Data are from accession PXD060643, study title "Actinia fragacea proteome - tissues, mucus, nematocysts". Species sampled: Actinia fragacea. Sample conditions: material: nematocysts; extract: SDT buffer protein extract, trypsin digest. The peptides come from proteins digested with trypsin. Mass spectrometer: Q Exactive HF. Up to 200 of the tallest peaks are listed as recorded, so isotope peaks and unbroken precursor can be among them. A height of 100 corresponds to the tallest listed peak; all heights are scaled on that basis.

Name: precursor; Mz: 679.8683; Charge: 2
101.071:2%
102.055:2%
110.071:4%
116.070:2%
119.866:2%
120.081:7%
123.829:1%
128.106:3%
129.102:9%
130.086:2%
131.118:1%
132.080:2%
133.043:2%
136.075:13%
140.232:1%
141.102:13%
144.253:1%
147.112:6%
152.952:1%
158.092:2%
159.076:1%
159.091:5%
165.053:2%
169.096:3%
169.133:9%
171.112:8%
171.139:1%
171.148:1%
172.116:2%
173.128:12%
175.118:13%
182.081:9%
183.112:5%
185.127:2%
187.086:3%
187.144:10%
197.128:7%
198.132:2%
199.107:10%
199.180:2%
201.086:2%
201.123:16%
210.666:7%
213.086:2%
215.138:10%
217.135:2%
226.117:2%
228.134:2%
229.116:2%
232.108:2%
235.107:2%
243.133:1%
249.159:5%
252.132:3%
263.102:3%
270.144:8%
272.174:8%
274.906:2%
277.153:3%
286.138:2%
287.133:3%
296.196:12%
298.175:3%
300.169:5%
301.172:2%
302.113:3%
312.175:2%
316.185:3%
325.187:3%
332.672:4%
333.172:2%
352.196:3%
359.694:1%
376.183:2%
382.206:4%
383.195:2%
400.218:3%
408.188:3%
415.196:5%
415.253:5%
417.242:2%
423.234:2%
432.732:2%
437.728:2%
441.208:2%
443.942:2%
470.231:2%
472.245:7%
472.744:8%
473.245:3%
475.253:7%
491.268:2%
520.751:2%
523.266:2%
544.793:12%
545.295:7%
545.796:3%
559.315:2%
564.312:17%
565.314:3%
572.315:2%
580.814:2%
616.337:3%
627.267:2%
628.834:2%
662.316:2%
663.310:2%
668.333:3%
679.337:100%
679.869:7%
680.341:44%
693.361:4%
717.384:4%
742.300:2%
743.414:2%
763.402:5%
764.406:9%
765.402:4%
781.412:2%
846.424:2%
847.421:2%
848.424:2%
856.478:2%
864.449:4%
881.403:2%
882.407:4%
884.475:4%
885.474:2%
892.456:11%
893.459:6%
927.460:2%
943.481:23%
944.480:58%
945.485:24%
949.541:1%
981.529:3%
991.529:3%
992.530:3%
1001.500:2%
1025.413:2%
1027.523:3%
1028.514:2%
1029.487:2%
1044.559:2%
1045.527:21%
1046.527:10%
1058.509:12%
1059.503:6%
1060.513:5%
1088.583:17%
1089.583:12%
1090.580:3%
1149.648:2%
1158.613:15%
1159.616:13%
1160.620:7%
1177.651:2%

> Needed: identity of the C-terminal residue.
The residue is tyrosine (Y).

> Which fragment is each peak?
ion	m/z
y8	944.48
y8 M+1	945.49
y9	1045.53
b2	201.12
y10	1158.61
y10 M+1	1159.62
imm(Y)	136.08
b3-H2O	296.20
a2	173.13
y9 M+1	1046.53
y1	182.08
y8 2+	472.74
p 2+	679.87
y4	475.25
y10 M+2	1160.62
b4	415.25
b2-H2O	183.11
b8	884.48
y8 2+ M+1	473.25
internal-TIT	316.19
internal-TIT-H2O	298.18
b9	981.53
y9-H2O	1027.52
imm(E)	102.06
b9 2+	491.27
b11-NH3 2+	580.81
y9 2+	523.27
y8-NH3	927.46
b8 M+1	885.47
b11	1177.65
internal-PSRE	470.23
internal-TPS	286.14

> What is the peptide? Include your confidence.
1) VTITPSREPPVY | 0.99

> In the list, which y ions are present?
y1, y4, y8, y9 and y10.

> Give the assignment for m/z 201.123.
The peak at m/z 201.123 comes from b2, that is, the first 2 residues (VT), charge 1+.

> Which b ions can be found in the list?
b2, b4, b8, b9 and b11.

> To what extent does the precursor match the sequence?
By calculation the m/z is 679.8694, which means an error of -1.6 ppm.